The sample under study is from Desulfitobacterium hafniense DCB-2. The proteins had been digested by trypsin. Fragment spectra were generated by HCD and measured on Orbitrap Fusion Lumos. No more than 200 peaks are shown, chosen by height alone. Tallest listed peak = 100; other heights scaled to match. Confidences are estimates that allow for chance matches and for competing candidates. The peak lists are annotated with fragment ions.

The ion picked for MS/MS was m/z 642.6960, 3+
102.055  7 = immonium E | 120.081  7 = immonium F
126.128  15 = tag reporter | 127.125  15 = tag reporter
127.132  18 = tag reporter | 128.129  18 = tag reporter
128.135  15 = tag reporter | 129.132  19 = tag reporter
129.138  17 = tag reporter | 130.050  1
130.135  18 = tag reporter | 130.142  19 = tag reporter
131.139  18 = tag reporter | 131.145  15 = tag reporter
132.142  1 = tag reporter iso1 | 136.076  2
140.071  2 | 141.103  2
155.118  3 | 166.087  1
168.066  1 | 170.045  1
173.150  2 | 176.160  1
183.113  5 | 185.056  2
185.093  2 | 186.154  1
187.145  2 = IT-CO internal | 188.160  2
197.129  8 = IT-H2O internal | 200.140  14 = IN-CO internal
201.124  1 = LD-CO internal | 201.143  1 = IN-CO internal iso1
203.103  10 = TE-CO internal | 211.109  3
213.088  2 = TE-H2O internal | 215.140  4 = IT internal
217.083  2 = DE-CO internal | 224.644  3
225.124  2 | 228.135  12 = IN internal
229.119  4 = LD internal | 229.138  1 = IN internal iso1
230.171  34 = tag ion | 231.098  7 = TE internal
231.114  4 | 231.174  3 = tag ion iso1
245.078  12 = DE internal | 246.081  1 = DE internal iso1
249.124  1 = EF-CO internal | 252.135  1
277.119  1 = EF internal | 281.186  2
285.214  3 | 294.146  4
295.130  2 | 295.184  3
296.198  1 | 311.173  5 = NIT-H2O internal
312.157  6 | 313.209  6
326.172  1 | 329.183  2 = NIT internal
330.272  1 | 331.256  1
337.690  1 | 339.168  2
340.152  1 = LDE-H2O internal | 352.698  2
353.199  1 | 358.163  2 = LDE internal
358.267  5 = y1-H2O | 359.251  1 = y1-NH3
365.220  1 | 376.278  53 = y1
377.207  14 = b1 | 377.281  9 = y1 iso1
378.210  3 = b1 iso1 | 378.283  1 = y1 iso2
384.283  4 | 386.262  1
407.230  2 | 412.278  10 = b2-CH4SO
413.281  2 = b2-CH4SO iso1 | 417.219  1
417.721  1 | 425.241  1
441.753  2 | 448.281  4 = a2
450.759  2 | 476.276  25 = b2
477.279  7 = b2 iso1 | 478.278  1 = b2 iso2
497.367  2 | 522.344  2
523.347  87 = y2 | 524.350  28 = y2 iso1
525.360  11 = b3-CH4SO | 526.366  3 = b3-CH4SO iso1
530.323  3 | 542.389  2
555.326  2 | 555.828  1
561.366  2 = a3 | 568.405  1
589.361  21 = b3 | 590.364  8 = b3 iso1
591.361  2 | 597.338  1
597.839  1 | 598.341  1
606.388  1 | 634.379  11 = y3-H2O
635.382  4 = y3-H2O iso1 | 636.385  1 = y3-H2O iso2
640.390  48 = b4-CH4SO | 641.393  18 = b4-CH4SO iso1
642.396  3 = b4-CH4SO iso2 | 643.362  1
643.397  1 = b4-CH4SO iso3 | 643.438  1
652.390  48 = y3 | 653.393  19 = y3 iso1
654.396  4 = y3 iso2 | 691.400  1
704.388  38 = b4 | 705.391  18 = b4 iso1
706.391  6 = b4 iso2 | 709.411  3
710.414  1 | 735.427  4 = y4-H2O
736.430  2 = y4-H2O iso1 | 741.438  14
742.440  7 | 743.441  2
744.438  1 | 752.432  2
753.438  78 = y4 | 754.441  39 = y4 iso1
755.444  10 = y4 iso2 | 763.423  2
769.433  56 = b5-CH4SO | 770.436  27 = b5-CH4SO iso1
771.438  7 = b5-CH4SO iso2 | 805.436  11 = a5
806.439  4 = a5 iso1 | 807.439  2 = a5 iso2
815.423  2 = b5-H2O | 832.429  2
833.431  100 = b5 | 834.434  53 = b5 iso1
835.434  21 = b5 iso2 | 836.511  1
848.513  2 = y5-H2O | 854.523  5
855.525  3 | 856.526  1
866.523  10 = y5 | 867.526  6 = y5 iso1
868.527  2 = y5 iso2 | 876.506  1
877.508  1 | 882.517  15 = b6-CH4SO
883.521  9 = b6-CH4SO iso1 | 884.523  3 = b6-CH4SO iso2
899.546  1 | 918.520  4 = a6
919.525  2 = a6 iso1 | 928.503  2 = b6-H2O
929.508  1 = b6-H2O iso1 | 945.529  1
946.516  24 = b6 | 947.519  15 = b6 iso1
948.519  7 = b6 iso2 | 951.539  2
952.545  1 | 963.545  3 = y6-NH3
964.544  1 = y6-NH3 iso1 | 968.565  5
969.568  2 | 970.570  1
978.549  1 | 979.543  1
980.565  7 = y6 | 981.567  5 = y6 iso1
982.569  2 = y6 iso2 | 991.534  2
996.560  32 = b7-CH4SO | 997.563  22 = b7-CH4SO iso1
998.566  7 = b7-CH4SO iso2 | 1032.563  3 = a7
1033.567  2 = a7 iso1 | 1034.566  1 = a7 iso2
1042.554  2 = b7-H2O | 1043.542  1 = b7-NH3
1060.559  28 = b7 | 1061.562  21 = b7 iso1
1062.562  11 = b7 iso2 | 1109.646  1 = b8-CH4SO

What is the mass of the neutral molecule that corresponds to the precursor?
The expression (m/z − 1.00728) × 3 evaluates to 1925.066 Da.

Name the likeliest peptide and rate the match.
[TMT6plex]-M[Oxidation]VLDEINITEFK[TMT6plex]
Posterior probability: 0.99
Could also be: none in contention

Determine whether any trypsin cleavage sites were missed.
No missed sites.